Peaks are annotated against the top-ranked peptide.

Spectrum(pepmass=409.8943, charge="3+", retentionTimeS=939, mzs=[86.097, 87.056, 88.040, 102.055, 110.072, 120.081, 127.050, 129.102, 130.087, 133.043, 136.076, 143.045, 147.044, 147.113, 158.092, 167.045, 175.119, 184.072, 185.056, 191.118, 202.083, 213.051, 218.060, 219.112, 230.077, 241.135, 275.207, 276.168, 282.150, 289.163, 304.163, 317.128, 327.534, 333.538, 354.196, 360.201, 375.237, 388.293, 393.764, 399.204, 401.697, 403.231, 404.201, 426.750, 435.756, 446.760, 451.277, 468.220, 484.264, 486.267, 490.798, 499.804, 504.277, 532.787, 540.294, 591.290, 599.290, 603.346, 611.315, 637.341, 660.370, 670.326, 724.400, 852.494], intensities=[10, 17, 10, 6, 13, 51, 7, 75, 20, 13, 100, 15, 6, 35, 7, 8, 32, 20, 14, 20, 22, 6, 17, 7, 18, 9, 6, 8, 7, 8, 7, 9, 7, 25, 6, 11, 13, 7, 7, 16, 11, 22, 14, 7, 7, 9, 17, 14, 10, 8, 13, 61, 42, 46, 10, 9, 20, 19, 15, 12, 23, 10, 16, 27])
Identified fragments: 147.11: y1 +K; 275.21: y2 +K; 388.29: y3 +L; 393.76: y6^2 +RLE; 451.28: y7^2 +D; 499.80: y8^2 +P; 333.54: y8^3; 230.08: b2 +ND; 129.10: y1-18; 130.09: y1-17; 490.80: y8-18^2; 213.05: b2-17; 87.06: a1; 202.08: a2; 611.32: internal-PDRLE; 724.40: internal-PDRLEL; 86.10: imm(L/I); 88.04: imm(D); 102.06: imm(E)
Best hit: NDPDRLELKK
P(correct): 99%
Also possible: none in contention
Formula: C52H90N16O18
Calculated monoisotopic mass: 1226.6619 Da
Error: -0.7 ppm
Matched intensity: 34%
Bond coverage: 6 of 9
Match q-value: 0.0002
Source protein: Large ribosomal subunit protein bL33 (rpmG, Q0RRU1)
Location: 30-39
Measured neutral mass: 1226.661 Da

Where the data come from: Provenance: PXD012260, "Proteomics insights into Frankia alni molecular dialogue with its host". The sample under study is from Frankia alni ACN14a. The sample: strain: ACN14a. Cleaved with trypsin. Data were collected on Q Exactive.